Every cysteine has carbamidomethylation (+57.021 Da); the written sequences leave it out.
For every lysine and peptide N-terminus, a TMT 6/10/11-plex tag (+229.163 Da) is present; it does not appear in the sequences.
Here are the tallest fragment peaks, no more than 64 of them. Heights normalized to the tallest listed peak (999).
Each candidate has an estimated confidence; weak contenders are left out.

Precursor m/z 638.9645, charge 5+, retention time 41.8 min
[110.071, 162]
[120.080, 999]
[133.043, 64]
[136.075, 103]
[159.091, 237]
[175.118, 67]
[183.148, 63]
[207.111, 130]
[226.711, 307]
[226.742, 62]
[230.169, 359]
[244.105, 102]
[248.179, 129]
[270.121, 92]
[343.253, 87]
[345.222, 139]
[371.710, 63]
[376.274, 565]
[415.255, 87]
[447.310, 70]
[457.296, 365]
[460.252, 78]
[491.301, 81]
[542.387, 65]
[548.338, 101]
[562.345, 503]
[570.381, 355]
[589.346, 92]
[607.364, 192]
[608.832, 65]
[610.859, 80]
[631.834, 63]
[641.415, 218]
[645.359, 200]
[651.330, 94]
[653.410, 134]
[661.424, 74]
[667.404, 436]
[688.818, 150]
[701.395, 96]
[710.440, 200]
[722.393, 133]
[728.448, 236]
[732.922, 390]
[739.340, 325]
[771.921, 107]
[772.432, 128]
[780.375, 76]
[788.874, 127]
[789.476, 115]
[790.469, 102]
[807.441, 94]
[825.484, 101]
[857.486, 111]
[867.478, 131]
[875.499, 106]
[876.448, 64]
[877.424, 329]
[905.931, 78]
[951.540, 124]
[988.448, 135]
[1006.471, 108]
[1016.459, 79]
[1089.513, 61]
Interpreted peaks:
175.118,y1
345.222,y3
460.252,y4
701.395,y6
951.540,y8
608.832,y10++
722.393,y13++
771.921,y14++
807.441,y15++
343.253,b1
562.345,b8++
610.859,b9++
667.404,b10++
732.922,b11++
789.476,b12++
110.071,imm(H)
230.169,cleaved tag
772.432,y14++ 13C
Likeliest peptide: LEPTRPSIPIMLAVGAVHQHLIQN(+0.98)GLR
Match probability: 98%
Modified residues: deamidation on N24 | Mass error: -4.7 ppm | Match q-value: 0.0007 | Precursor neutral mass: 3189.786 Da

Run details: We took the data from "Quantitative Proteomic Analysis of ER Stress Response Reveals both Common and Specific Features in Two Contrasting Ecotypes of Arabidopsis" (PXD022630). Sample from Arabidopsis thaliana. The sample: material: whole seedlings. The protease used was trypsin. Tandem mass spectra were obtained on Q Exactive by means of HCD fragmentation.